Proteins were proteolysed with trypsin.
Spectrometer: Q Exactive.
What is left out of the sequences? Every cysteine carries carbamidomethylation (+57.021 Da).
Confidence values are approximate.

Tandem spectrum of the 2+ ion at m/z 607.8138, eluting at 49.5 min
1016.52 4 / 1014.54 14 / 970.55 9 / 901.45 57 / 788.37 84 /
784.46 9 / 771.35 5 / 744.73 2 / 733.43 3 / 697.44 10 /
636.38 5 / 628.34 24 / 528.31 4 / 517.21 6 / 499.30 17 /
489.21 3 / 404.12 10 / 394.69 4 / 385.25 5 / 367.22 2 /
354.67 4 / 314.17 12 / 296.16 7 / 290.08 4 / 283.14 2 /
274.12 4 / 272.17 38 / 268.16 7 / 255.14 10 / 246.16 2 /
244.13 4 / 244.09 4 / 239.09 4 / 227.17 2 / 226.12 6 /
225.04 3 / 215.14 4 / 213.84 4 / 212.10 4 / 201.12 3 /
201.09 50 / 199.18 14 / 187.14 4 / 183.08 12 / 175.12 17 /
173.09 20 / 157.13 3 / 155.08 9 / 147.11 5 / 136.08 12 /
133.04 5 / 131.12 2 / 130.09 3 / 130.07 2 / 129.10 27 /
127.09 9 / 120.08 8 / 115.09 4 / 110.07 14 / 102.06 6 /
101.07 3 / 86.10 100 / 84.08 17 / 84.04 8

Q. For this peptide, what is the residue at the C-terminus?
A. The residue is arginine (R).

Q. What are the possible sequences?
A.
- EAIICENIPR (almost certain)

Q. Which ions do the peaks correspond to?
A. 175.12 [y1], 272.17 [y2], 385.25 [y3], 499.30 [y4], 628.34 [y5], 788.37 [y6], 394.69 [y6++], 901.45 [y7], 1014.54 [y8], 201.09 [b2], 314.17 [b3], 255.14 [y2-NH3], 771.35 [y6-NH3], 183.08 [b2-H2O], 296.16 [b3-H2O], 102.06 [a1], 173.09 [a2], 199.18 [internal II-CO], 227.17 [internal II], 244.09 [internal EN], 274.12 [internal IC], 290.08 [internal CE], 404.12 [internal CEN], 517.21 [internal ICEN], 84.04 [imm E-H2O], 86.10 [imm L/I], 133.04 [imm C(cam)]

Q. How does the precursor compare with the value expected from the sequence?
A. The theoretical value, m/z 607.8135, yields a relative error of +0.4 ppm.

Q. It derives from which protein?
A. Isocitrate dehydrogenase [NADP] (DPMN_100112, A0A9D4R7W7), residues 98 to 107.

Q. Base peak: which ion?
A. m/z 86.10 = imm L/I; the immonium ion of leucine or isoleucine.